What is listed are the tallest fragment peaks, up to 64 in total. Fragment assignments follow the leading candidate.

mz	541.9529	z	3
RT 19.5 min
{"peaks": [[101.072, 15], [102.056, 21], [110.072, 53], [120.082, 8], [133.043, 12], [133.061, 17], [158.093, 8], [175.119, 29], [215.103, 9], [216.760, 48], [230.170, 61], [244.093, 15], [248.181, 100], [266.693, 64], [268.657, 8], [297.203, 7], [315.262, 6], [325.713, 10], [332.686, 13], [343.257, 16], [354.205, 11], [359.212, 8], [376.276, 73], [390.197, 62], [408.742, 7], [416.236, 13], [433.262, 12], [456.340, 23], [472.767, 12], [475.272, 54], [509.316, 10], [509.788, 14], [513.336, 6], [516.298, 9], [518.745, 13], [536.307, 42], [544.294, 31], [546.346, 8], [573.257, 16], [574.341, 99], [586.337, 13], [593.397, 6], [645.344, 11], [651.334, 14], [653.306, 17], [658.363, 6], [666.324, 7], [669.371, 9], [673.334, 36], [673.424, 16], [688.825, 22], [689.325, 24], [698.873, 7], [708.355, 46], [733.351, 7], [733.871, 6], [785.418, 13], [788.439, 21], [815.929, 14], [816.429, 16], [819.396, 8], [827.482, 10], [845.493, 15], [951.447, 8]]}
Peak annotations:
immonium Q: 101.07
immonium C(cam): 133.04
cleaved tag: 230.17
y(2)²⁺: 268.66
y(1): 376.28
b(3): 475.27
y(2): 536.31
a(4): 546.35
b(4): 574.34
y(3): 651.33
y(4): 708.36
b(6): 788.44
y(5)-NH3: 819.40
y(6): 951.45
Shortlist: {"(tmt)-SSAVVDQGDC(cam)K(tmt)": 0.99}
Elemental formula: C61[13C]8H116N16[15N]2O24S
Bonds covered: 8 of 10

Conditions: The biological source of the sample is Rattus norvegicus. Sample conditions: material: adenohypophysis; multiplexed conditions: negative control and GnRH (gonadorelin) treated. Digestion protease: trypsin. Instrument: Q Exactive HF (fragmentation by HCD).